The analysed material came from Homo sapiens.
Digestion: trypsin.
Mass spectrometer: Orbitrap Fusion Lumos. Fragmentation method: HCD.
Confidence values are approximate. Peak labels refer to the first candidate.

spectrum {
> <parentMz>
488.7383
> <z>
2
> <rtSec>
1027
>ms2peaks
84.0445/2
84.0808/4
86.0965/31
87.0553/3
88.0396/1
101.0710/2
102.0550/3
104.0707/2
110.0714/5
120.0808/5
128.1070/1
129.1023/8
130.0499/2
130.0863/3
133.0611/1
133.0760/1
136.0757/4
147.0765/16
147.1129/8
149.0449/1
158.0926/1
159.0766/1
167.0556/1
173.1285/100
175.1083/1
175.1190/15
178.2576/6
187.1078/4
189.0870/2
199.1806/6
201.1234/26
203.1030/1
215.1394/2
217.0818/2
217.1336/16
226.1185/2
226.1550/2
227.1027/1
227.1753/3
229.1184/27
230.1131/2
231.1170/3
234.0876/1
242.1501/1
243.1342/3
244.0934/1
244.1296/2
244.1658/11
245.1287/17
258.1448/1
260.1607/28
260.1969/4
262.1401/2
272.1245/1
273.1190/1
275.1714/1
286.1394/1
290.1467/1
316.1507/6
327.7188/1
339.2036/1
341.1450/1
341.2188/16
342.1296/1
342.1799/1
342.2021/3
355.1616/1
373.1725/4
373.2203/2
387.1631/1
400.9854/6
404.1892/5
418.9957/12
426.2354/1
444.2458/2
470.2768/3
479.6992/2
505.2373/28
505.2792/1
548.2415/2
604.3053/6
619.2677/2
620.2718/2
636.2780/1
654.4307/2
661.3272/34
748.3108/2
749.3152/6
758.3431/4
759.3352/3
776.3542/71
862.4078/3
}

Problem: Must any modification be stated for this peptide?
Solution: No, nothing to report.

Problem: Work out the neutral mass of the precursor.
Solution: By the relation M = (m/z − 1.00728) × 2, M is 975.462 Da.

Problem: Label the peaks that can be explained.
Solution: 86.0965: immonium L/I | 87.0553: immonium N | 88.0396: immonium D | 158.0926: y1-NH3 | 173.1285: a2 | 175.1190: y1 | 201.1234: b2 | 229.1184: internal LD | 258.1448: internal GVT | 272.1245: internal DGV | 273.1190: y2-NH3 | 286.1394: internal LDG | 290.1467: y2 | 316.1507: b3 | 355.1616: b4-H2O | 373.1725: b4 | 387.1631: y3-NH3 | 404.1892: y3 | 505.2373: y4 | 604.3053: y5 | 661.3272: y6 | 758.3431: y7-H2O | 759.3352: y7-NH3 | 776.3542: y7

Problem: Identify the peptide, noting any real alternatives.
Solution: SLDGVTNDR
Match probability: 99%

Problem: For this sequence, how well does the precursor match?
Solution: Referenced to the computed m/z of 488.7383, the error is -0.1 ppm.

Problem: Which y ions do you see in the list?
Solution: y1, y2, y3, y4, y5, y6 and y7.

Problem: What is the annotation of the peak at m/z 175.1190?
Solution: m/z 175.1190, ion y1, the last residue (R), charge 1+.

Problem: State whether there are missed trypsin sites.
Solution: No missed sites.